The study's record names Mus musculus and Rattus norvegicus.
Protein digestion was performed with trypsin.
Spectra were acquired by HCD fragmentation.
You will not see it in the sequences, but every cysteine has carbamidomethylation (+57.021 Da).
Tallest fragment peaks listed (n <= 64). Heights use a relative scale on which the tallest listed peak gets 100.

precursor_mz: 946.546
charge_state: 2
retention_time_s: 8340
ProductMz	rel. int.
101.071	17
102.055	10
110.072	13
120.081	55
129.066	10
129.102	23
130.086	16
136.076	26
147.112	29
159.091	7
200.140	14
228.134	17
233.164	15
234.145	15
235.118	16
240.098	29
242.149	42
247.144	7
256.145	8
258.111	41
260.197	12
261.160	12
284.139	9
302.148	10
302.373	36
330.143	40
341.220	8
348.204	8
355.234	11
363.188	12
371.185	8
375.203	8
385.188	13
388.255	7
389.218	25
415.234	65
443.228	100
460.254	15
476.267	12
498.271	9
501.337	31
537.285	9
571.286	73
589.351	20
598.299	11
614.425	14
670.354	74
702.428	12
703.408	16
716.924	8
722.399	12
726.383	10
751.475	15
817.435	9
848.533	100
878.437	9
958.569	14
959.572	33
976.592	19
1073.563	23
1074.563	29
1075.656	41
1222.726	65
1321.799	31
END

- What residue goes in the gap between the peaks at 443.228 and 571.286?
  The spacing of 128.058 matches glutamine (Q), whose residue mass is 128.059.

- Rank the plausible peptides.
  (pyro)-QAFLQVFVQPHILQLK
Assignment confidence: very strong

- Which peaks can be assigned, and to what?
  y1+ 147.112
y2+ 260.197
y3+ 388.255
y4+ 501.337
y5+ 614.425
y6+ 751.475
y7+ 848.533
y8+ 976.592
y9+ 1075.656
y10+ 1222.726
y11+ 1321.799
b3+ 330.143
b4+ 443.228
b5+ 571.286
b6+ 670.354
y1-H2O+ 129.102
y1-NH3+ 130.086
y8-NH3+ 959.572
y12-NH3++ 716.924
a3+ 302.148
a4+ 415.234
int(QV-CO) 200.140
int(QV) 228.134
int(FL-CO) 233.164
int(PH) 235.118
int(LQ) 242.149
int(VF) 247.144
int(FL) 261.160
int(LQV) 341.220
int(PHI) 348.204
int(ILQ) 355.234
int(QVF) 375.203
int(FLQ) 389.218
int(AFLQ) 460.254
int(PHILQL) 702.428
imm(Q) 101.071
imm(H) 110.072
imm(F) 120.081
Probable second peptide in the scan: EQIPWTLIDFYDNQPCINLIESK (3+), giving y2+ 234.145, b2+ 258.111, y3+ 363.188, b3+ 371.185, y4+ 476.267, y5+ 589.351, y9+ 1073.563